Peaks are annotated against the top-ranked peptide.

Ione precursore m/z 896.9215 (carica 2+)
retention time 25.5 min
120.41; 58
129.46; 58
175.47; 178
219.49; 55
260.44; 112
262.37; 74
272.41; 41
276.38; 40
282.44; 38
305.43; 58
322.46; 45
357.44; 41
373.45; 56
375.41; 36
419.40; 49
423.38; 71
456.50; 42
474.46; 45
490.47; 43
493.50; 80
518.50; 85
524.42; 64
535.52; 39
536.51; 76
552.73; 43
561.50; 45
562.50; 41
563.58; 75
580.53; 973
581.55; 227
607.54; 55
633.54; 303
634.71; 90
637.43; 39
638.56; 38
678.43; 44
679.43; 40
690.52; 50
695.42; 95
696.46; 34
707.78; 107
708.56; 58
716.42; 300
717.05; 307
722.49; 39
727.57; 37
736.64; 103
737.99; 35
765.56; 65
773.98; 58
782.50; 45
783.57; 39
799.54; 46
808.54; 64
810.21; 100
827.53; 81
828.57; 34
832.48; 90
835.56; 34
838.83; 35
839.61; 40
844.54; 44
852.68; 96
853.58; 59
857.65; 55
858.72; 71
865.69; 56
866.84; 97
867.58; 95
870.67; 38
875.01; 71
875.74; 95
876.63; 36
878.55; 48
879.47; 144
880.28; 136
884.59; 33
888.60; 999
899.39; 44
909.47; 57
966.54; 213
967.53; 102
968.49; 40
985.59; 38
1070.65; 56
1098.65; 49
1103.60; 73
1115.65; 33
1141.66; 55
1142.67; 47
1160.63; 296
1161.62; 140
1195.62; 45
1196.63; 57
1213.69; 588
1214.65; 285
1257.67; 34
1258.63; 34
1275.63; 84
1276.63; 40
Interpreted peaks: 580.53 y5 | 695.42 y6 +D | 808.54 y7 +I | 909.47 y8 +T | 966.54 y9 +G | 1103.60 y10 +H | 1160.63 y11 +G | 1275.63 y12 +D | 716.42 y13(2+) +R | 773.98 y14(2+) +D | 518.50 b4 | 633.54 b5 +D | 690.52 b6 +G | 827.53 b7 +H | 884.59 b8 +G | 985.59 b9 +T | 1098.65 b10 +I | 1213.69 b11 +D | 736.64 b14(2+) +SGN | 810.21 b15(2+) +F | 419.40 y3-NH3 | 678.43 y6-NH3 | 1257.67 y12-H2O | 867.58 b8-NH3 | 1195.62 b11-H2O | 1196.63 b11-NH3 | 490.47 a4 | 799.54 a7 | 1070.65 a10 | 493.50 y4 or b9(2+) | 581.55 y5 M+1 | 634.71 b5 M+1 | 696.46 y6 M+1 | 828.57 b7 M+1 | 1161.62 y11 M+1 | 1214.65 b11 M+1 | 1276.63 y12 M+1
Candidates:
#1 VFDRDGHGTIDSGNFR, probability 0.99
Monoisotopic mass: 1791.8289 Da | Mass error: -0.2 ppm | Intensity explained: 51% | Cleavages seen: 12 of 15 | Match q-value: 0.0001 | Source protein: EF-hand domain-containing protein (A0A913X7K1) | Measured neutral mass: 1791.828 Da

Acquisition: organism=Exaiptasia diaphana. Sample details: material: host tissue fraction (symbionts removed). Digestion protease: trypsin. Acquired on Orbitrap Fusion Lumos with HCD. The fragment scans are low resolution (about ±0.5 m/z).